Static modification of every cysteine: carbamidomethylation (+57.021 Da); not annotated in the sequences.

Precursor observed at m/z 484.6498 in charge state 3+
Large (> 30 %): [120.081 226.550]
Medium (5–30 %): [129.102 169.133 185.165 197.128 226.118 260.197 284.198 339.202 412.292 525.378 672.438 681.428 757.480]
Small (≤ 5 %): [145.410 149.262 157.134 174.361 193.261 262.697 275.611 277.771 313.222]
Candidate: KAIVIFVPVPQLK (confidence 0.99)
Molecular formula: C72H122N16O15; Mass error: +0.0 ppm; Matched intensity: 40%; Cleavages seen: 6 of 12; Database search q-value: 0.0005
Ion assignments:
260.197	y2
681.428	y6
313.222	b3
412.292	b4
525.378	b5
672.438	b6
129.102	y1-H2O
284.198	int. AIV
339.202	int. PQL
120.081	imm(F)

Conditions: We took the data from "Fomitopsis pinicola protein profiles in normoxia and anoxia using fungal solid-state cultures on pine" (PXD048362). Organism(s): Fomitopsis pinicola. Protein cleavage by trypsin. Data acquired on Orbitrap Exploris 480.